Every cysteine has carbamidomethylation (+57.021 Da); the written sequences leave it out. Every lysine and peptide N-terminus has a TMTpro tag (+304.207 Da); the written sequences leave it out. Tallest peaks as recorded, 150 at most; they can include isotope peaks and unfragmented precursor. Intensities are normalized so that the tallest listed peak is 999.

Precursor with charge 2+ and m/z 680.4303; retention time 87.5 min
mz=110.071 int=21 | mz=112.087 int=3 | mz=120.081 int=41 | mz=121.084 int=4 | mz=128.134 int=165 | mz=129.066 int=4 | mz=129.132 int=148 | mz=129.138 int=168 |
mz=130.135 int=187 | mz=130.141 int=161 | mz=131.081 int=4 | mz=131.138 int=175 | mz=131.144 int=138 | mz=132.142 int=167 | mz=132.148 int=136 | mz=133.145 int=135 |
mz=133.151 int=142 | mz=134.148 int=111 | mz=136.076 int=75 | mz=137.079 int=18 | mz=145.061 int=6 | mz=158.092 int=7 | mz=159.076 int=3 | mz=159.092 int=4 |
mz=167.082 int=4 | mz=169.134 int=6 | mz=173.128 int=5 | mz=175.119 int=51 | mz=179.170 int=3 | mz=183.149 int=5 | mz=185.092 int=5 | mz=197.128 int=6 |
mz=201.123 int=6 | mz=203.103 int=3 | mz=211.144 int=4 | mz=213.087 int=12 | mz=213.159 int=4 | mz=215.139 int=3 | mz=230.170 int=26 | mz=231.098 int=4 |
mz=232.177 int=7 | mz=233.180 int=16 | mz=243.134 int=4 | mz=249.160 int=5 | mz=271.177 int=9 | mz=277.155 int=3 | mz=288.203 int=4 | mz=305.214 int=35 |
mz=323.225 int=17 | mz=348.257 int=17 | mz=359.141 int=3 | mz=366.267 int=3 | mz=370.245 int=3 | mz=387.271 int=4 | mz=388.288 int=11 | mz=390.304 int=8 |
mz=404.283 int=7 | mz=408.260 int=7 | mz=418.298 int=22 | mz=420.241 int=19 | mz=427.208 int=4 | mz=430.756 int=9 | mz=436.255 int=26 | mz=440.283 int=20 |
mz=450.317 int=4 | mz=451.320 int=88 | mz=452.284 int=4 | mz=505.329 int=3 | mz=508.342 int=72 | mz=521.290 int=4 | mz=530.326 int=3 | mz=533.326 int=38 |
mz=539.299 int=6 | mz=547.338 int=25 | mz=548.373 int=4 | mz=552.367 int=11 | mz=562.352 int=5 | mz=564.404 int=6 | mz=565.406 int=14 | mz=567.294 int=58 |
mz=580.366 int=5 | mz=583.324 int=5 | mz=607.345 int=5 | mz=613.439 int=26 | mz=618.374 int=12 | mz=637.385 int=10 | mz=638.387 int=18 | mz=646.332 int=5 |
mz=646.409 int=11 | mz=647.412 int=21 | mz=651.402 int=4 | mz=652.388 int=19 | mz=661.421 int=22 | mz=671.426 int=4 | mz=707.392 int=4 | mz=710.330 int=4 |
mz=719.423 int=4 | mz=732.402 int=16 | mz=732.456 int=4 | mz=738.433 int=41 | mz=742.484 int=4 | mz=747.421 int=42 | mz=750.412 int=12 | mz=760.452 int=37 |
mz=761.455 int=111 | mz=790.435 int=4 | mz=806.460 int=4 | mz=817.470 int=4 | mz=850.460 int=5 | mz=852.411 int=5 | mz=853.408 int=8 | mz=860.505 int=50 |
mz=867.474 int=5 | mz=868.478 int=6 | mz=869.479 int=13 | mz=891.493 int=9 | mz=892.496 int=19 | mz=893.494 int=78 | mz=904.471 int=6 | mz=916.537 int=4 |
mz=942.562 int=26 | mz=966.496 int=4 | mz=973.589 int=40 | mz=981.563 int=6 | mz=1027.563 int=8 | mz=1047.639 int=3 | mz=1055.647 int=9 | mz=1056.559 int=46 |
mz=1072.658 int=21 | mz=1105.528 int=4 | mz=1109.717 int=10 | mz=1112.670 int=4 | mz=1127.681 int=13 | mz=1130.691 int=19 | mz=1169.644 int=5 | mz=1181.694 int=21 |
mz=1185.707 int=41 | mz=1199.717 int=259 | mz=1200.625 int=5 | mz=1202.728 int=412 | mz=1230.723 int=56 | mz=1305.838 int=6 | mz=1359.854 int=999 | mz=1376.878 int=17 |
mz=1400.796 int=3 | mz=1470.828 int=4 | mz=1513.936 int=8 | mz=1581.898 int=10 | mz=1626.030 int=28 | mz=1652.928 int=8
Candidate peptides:
* LEAELLVLR (prob. 90%)
Modified residues: only the fixed ones
Theoretical neutral mass: 1358.8458 Da
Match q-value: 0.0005
Protein: Neurofilament light polypeptide (Nefl, P19527)
Protein's organism: Rattus norvegicus
Peptide ends: one end was not made by the enzyme
Order taken from the database: none
Identified fragments:
ion	m/z
imm R-NH3	112.087
tag reporter	128.134
tag reporter	129.132
tag reporter	129.138
tag reporter	130.135
tag reporter	130.141
tag reporter	131.138
tag reporter	131.144
tag reporter	132.142
tag reporter	132.148
tag reporter	133.145
tag reporter	133.151
tag reporter	134.148
y1-NH3	158.092
y1	175.119
y2-NH3	271.177
y2	288.203
tag ion	305.214
y3-NH3	370.245
y3	387.271
a1	390.304
b1	418.298
b2	547.338
y5	613.439
b3	618.374
parent-H2O++	671.426
a4	719.423
y6	742.484
b4	747.421
b5	860.505
y8	942.562
b6	973.589
b7	1072.658
parent	1359.854

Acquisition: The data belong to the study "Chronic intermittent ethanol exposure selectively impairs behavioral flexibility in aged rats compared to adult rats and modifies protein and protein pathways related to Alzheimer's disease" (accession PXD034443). The sample derives from Rattus norvegicus. Sample details: material: hippocampus; time: aged (70 weeks old at start); tmt mix: ethanol gavage and water gavage rats; fraction: 4. Proteolytic enzyme: trypsin. The instrument was Q Exactive HF.